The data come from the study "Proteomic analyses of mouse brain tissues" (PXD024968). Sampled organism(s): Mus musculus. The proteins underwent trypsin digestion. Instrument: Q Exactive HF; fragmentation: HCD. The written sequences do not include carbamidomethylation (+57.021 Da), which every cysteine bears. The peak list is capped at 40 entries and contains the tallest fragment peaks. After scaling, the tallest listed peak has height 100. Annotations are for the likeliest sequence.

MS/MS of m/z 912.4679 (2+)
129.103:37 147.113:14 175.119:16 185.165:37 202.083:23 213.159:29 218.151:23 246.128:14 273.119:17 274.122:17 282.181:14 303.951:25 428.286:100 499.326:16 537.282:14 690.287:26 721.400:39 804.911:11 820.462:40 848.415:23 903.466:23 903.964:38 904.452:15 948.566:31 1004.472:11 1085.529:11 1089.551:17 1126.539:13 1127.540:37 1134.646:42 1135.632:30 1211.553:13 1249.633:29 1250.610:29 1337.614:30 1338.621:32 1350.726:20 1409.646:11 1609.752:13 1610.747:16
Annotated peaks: 175.119 y1 +R, 537.282 y4 +QSF, 721.400 y6 +AI, 820.462 y7 +V, 948.566 y8 +K, 1134.646 y9 +W, 1350.726 y11 +TD, 804.911 y13++ +EE, 848.415 y14++ +S, 690.287 b6, 1004.472 b8 +WK, 1085.529 b9-H2O, 903.466 parent-H2O++, 903.964 parent-NH3++
Proposed sequence: KSEETDWKVAIQSFR
Posterior probability: 99%
Modifications: none
Theoretical neutral mass: 1822.9214 Da
Precursor mass error: -0.1 ppm
Cleavages seen: 9 of 14
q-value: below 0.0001
Organism: Mus musculus